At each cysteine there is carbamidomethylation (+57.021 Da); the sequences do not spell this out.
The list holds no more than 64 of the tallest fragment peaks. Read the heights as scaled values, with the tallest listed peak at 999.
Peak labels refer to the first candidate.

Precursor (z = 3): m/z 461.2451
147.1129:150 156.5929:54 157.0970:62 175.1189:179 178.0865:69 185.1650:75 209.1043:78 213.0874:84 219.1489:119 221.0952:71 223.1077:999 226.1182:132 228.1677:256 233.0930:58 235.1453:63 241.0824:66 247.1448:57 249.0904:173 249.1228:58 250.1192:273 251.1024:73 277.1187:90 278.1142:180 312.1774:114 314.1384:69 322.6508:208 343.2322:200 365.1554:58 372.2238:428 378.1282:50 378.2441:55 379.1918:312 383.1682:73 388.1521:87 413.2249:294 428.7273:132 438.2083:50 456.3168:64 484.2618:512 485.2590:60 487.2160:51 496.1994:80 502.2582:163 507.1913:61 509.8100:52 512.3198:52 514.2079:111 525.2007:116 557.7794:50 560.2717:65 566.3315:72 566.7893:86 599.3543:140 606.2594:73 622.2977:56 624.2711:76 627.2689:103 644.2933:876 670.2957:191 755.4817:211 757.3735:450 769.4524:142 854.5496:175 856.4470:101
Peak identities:
- y1+ +K, 147.1129
- y3+ +PQ, 372.2238
- y5+ +NL, 599.3543
- y7+ +GI, 769.4524
- b2+ +AH, 209.1043
- b4+ +SS, 383.1682
- b5+ +M, 514.2079
- b7+ +VG, 670.2957
- b4-H2O+, 365.1554
- b5-H2O+, 496.1994
Possible sequences:
- AHSSMVGINLPQK [90%]
Theoretical neutral mass: 1380.7184 Da
Error: -3.5 ppm
Backbone bonds with an ion: 8 of 12
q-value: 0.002
Order not shown by the fragments: A1-H2, N9-L10, P11-Q12
Probably mixed in: M(ox)TEFVLCATHR, charge 3, m/z 460.88; its peaks: y1+ 175.1189, b2+ 249.0904, y2+ 312.1774, y3+ 413.2249, y4+ 484.2618, b4+ 525.2007, b5+ 624.2711, y5+ 644.2933, y6+ 757.3735, y7+ 856.4470

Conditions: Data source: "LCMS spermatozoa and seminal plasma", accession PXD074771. Derived from Equus caballus. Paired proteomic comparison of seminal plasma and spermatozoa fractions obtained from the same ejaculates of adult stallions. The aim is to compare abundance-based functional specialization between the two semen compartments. Ejaculates separated into seminal plasma and sperm pellet; proteins digested and analysed by Vanquish nanoLC with Orbitrap Exploris 240 in DDA mode; Sequest HT search against horse UniProt proteome, 1% FDR. Sample details: material: seminal plasma. Digestion: trypsin. MS2 fragmentation method: HCD.